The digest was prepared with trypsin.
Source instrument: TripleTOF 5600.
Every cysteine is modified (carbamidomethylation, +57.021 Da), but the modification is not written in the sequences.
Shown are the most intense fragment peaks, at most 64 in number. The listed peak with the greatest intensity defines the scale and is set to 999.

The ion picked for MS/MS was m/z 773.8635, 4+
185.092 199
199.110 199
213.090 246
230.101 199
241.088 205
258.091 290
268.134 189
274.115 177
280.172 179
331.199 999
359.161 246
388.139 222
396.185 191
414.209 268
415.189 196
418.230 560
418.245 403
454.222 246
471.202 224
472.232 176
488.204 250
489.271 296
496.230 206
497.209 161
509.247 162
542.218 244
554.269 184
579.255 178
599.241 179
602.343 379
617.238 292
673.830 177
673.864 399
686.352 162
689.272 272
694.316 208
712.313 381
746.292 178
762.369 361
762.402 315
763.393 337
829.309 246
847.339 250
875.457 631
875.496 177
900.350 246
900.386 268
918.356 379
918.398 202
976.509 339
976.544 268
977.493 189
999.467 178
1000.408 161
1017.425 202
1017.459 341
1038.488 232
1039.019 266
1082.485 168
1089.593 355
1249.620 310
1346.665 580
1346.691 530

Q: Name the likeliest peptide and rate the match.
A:
  TQEEEETAVPTSQGTGTPCLTLCLASPSK	firm, 99%

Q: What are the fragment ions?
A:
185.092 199 internal-SP
199.110 199 ?
213.090 246 b2-NH3
230.101 199 ?
241.088 205 ?
258.091 290 internal-PC
268.134 189 ?
274.115 177 ?
280.172 179 ?
331.199 999 y3
359.161 246 b3
388.139 222 ?
396.185 191 ?
414.209 268 ?
415.189 196 ?
418.230 560 y4
418.245 403 ?
454.222 246 ?
471.202 224 ?
472.232 176 y5-NH3
488.204 250 b4
489.271 296 y5
496.230 206 ?
497.209 161 ?
509.247 162 ?
542.218 244 ?
554.269 184 ?
579.255 178 ?
599.241 179 b5-H2O
602.343 379 y6
617.238 292 b5
673.830 177 ?
673.864 399 ?
686.352 162 ?
689.272 272 ?
694.316 208 ?
712.313 381 ?
746.292 178 b6
762.369 361 y7
762.402 315 ?
763.393 337 ?
829.309 246 b7-H2O
847.339 250 b7
875.457 631 y8
875.496 177 ?
900.350 246 b8-H2O
900.386 268 ?
918.356 379 b8
918.398 202 ?
976.509 339 y9
976.544 268 ?
977.493 189 ?
999.467 178 ?
1000.408 161 b9-NH3
1017.425 202 b9
1017.459 341 ?
1038.488 232 ?
1039.019 266 ?
1082.485 168 ?
1089.593 355 y10
1249.620 310 y11
1346.665 580 ?
1346.691 530 y12

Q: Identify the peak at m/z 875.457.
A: That peak, m/z 875.457, is y8: the last 8 residues (LCLASPSK), charge 1+.